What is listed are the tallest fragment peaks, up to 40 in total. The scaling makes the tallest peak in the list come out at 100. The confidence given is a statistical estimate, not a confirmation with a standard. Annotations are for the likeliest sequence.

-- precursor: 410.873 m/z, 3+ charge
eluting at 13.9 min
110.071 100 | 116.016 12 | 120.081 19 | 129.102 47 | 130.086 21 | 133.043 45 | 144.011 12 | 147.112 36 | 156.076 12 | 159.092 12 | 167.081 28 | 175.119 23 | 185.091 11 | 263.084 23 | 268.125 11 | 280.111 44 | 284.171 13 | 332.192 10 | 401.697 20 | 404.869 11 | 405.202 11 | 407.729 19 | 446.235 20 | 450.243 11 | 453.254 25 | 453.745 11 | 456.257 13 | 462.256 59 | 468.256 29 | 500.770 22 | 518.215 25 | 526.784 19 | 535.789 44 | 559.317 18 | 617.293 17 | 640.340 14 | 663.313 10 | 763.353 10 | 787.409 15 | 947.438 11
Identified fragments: imm. H at 110.07 | imm. F at 120.08 | y(1)-H2O at 129.10 | y(1)-NH3 at 130.09 | a(1) at 133.04 | y(1) at 147.11 | int(PS-H2O) at 167.08 | int(PS) at 185.09 | b(4)++ at 268.13 | a(2) at 280.11 | y(2) at 284.17 | prec-H2O+++ at 404.87 | prec-H2O+++ iso1 at 405.20 | y(4)-H2O at 450.24 | y(8)-H2O++ at 453.25 | y(8)-NH3++ at 453.75 | int(ARVE) at 456.26 | y(8)++ at 462.26 | y(4) at 468.26 | b(4)-NH3 at 518.22 | y(9)-H2O++ at 526.78 | y(9)++ at 535.79 | b(6) at 763.35 | b(8) at 947.44
Potential peptides:
1. C[Carbamidomethyl]FARVEPSHK (confidence 0.99)
Chemical formula: C53H83N17O15S
Calculated mass: 1229.5975 Da
Explained intensity: 72%
Bonds covered: 6 of 9
Neutral mass: 1229.597 Da
Order not shown by the fragments: A3-R4, V5-E6, P7-S8

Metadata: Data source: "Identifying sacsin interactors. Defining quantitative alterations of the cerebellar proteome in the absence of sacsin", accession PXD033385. Species listed for the study: Homo sapiens and Mus musculus. Sample details: strain: C57BL/6; material: cerebellum; genotype: wild type; extract: whole tissue lysate (8 M urea); method: Orbitrap Exploris 480. Digest: trypsin. Precursors were fragmented using HCD.